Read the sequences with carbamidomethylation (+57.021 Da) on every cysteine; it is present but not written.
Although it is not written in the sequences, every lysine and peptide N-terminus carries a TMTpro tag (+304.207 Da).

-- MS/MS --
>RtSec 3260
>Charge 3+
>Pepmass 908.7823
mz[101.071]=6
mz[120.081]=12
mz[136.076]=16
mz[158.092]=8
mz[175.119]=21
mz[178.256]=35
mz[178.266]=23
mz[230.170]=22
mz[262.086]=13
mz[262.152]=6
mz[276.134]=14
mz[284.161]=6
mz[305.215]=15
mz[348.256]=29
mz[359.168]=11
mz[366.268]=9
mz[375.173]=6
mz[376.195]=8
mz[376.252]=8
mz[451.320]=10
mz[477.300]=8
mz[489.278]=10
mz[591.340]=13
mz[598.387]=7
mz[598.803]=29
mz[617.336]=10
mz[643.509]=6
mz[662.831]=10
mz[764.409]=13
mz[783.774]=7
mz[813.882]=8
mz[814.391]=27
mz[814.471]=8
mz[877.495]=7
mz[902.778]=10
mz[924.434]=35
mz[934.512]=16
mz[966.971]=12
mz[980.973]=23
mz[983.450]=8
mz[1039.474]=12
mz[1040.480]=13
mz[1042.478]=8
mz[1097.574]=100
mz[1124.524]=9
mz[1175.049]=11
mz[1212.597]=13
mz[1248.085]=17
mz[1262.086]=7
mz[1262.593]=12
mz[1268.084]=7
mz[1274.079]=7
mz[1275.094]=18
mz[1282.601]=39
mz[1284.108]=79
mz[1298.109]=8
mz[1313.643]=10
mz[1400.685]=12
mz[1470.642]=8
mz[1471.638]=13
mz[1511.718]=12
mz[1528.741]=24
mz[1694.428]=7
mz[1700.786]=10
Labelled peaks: {"imm Q": 101.07, "imm F": 120.08, "imm Y": 136.08, "y1-NH3": 158.09, "y1": 175.12, "y2": 262.15, "internal-FQ": 276.13, "tag ion": 305.22, "a1": 348.26, "y3-NH3": 359.17, "y3": 376.20, "b1": 376.25, "b2": 477.30, "y4": 489.28, "b3": 591.34, "b8²⁺": 598.80, "y5": 617.34, "b9²⁺": 662.83, "y6": 764.41, "y14-NH3²⁺": 813.88, "b12²⁺": 814.39, "y7": 877.50, "precursor-H2O³⁺": 902.78, "b14²⁺": 924.43, "y8": 934.51, "b15²⁺": 980.97, "y9": 1097.57, "y19²⁺": 1124.52, "y20²⁺": 1175.05, "y10": 1212.60, "y11": 1313.64, "y12": 1400.69, "y13-NH3": 1511.72, "y13": 1528.74, "y15": 1700.79}
ID: ATNYNRGDQSTDYGIFQINSR - very high
PTMs: only the fixed ones
Chemical formula: C110[13C]7H179N33[15N]2O40
Monoisotopic mass: 2723.3224 Da
Bond coverage: 17 of 20
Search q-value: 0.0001

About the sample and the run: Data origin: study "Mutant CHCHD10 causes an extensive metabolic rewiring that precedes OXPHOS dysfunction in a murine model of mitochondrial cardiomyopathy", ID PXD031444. The sample analysed here came from Mus musculus. Recorded for this sample: material: heart. enzyme=trypsin. The mass spectrometer used was Orbitrap Fusion Lumos, with HCD as the fragmentation method.